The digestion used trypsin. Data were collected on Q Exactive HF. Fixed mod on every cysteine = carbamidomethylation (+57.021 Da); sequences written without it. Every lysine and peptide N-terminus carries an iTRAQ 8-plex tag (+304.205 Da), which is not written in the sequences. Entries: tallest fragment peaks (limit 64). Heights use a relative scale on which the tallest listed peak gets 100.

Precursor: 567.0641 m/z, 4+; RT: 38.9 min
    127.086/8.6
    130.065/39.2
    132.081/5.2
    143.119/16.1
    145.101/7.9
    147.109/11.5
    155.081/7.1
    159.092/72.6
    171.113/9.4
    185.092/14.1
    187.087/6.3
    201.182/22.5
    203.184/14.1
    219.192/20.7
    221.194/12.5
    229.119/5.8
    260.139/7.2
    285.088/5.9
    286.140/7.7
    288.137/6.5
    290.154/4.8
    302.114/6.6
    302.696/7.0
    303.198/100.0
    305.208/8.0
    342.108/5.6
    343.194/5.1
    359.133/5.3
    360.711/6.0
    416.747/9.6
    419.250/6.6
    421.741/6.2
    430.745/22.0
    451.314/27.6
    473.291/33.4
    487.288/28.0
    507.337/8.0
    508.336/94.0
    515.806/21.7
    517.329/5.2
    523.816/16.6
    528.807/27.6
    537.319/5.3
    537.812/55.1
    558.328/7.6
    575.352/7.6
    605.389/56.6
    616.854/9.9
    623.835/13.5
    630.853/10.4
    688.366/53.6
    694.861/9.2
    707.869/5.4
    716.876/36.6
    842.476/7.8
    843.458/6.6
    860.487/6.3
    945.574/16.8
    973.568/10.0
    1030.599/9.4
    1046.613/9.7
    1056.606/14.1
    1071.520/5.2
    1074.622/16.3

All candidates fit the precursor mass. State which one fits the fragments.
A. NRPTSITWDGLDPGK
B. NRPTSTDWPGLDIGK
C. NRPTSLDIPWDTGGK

Pick A, NRPTSITWDGLDPGK.

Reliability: confident, 99%
Matched peaks: int PG-CO = 127.086 | int GL-CO = 143.119 | int PG = 155.081 | imm W = 159.092 | int GL = 171.113 | int LD = 229.119 | int PTS = 286.140 | int WD = 302.114 | y(3)^2+ = 303.198 | whole tag = 305.208 | int WDG = 359.133 | y(4)^2+ = 360.711 | b(1) = 419.250 | b(5)-H2O^2+ = 421.741 | b(5)^2+ = 430.745 | y(1) = 451.314 | b(6)^2+ = 487.288 | y(2) = 508.336 | b(7)-H2O^2+ = 528.807 | b(7)^2+ = 537.812 | b(2)-NH3 = 558.328 | b(2) = 575.352 | y(3) = 605.389 | b(8)^2+ = 630.853 | b(9)^2+ = 688.366 | y(10)-NH3^2+ = 694.861 | b(10)-H2O^2+ = 707.869 | b(10)^2+ = 716.876 | b(5)-H2O = 842.476 | b(5)-NH3 = 843.458 | b(5) = 860.487 | a(6) = 945.574 | b(6) = 973.568 | b(7)-H2O = 1056.606 | b(7) = 1074.622